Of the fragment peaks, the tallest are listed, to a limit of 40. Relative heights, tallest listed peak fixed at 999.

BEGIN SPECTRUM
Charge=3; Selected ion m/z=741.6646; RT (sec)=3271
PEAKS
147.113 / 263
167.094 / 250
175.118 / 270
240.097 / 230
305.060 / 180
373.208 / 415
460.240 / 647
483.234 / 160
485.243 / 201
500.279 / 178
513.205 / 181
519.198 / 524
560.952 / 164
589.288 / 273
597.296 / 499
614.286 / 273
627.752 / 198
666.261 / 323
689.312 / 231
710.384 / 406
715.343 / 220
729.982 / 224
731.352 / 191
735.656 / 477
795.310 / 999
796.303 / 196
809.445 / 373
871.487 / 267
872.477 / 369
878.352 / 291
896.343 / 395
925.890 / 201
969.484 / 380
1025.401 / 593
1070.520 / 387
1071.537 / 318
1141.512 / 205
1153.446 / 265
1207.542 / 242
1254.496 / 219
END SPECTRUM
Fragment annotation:
147.113,y1
373.208,y3
460.240,y4
597.296,y5
710.384,y6
809.445,y7
969.484,y8
485.243,y8^2+
1070.520,y9
519.198,b4
666.261,b5
795.310,b6
896.343,b7
1025.401,b8
513.205,b8^2+
1153.446,b9
1254.496,b10
627.752,b10^2+
925.890,b15^2+
878.352,b7-H2O
735.656,p-H2O^3+
Best candidate: RSC(+57.02)DFETEQTC(+57.02)VLHSPEK, firm
Formula: C91H143N27O34S2; Backbone bonds with an ion: 13 of 17; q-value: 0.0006; Neutral mass: 2221.972 Da; Specificity: one end was not made by the enzyme; Residues the ladder does not order: R1-D4, P16-E17

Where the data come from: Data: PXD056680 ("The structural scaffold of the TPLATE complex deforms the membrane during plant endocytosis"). Species: Arabidopsis thaliana. Digestion: trypsin.